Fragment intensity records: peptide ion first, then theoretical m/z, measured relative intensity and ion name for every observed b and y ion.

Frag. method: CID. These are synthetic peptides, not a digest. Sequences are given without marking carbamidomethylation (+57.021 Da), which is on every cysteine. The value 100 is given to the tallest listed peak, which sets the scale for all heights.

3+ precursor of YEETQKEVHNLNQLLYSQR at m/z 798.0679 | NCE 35
277.140 | 4 y_4^2
293.113 | 7 b_2
303.178 | 4 y_2
333.682 | 1 y_5^2
390.210 | 32 y_3
454.253 | 6 y_7^2
504.238 | 5 b_8^2
511.275 | 3 y_8^2
523.203 | 7 b_4
553.273 | 74 y_4
567.817 | 5 y_9^2
572.767 | 31 b_9^2
624.838 | 7 y_10^2
629.789 | 53 b_10^2
651.262 | 10 b_5
666.357 | 80 y_5
686.331 | 64 b_11^2
693.368 | 62 y_11^2
742.902 | 100 y_12^2
779.441 | 78 y_6
807.381 | 25 b_13^2
863.923 | 35 b_14^2
871.471 | 15 y_14^2
907.500 | 43 y_7
908.400 | 49 b_7
920.465 | 54 b_15^2
935.500 | 14 y_15^2
1001.997 | 32 b_16^2
1007.468 | 50 b_8
1021.543 | 66 y_8
1045.513 | 15 b_17^2
1050.545 | 6 y_17^2
1109.542 | 15 b_18^2
1115.067 | 5 y_18^2
1134.627 | 29 y_9
1144.527 | 12 b_9
1248.670 | 37 y_10
1258.570 | 4 b_10
1385.728 | 9 y_11
1484.797 | 3 y_12
1485.697 | 3 b_12

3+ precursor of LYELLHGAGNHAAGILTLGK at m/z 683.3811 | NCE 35
204.134 | 1 y_2
266.179 | 2 y_5^2
277.155 | 12 b_2
317.218 | 3 y_3
322.721 | 2 y_6^2
406.197 | 11 b_3
413.727 | 2 b_7^2
418.266 | 9 y_4
422.269 | 2 y_9^2
449.245 | 3 b_8^2
477.756 | 4 b_9^2
490.798 | 10 y_10^2
519.281 | 18 b_4
531.350 | 10 y_5
534.777 | 13 b_10^2
547.819 | 5 y_11^2
576.330 | 8 y_12^2
603.307 | 44 b_11^2
611.849 | 25 y_13^2
632.365 | 13 b_5
638.825 | 52 b_12^2
640.359 | 51 y_14^2
644.434 | 17 y_6
674.344 | 100 b_13^2
701.456 | 29 y_7
702.855 | 10 b_14^2
708.889 | 93 y_15^2
759.397 | 12 b_15^2
765.431 | 44 y_16^2
769.424 | 21 b_6
772.493 | 52 y_8
815.939 | 14 b_16^2
821.973 | 38 y_17^2
826.446 | 9 b_7
843.530 | 34 y_9
866.462 | 10 b_17^2
886.494 | 58 y_18^2
897.483 | 9 b_8
923.005 | 10 b_18^2
951.515 | 20 b_19^2
954.504 | 4 b_9
968.026 | 9 y_19^2
980.589 | 5 y_10
1068.547 | 10 b_10
1094.632 | 2 y_11
1151.653 | 4 y_12
1222.690 | 2 y_13
1279.712 | 5 y_14

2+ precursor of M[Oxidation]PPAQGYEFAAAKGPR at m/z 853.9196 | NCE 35
272.172 | 2 y_2
329.193 | 11 y_3
342.148 | 2 b_3
413.185 | 2 b_4
457.288 | 5 y_4
473.759 | 1 y_9^2
528.325 | 6 y_5
541.244 | 6 b_5
598.265 | 4 b_6
599.362 | 7 y_6
647.831 | 4 y_12^2
670.399 | 11 y_7
683.349 | 6 y_13^2
689.827 | 4 b_13^2
718.337 | 1 b_14^2
731.875 | 100 y_14^2
761.329 | 5 b_7
766.864 | 4 b_15^2
780.402 | 30 y_15^2
817.468 | 25 y_8
890.371 | 4 b_8
946.510 | 14 y_9
1037.440 | 2 b_9
1108.477 | 4 b_10
1109.574 | 10 y_10
1166.595 | 35 y_11
1179.514 | 5 b_11
1250.551 | 4 b_12
1294.654 | 11 y_12
1365.691 | 10 y_13
1378.646 | 7 b_13
1435.667 | 2 b_14
1462.744 | 27 y_14
1559.797 | 6 y_15

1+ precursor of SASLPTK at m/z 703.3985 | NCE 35
246.108 | 2 b_3
248.160 | 5 y_2
345.213 | 100 y_3
359.193 | 2 b_4
456.245 | 2 b_5
458.297 | 8 y_4
545.329 | 13 y_5
557.293 | 2 b_6
616.366 | 1 y_6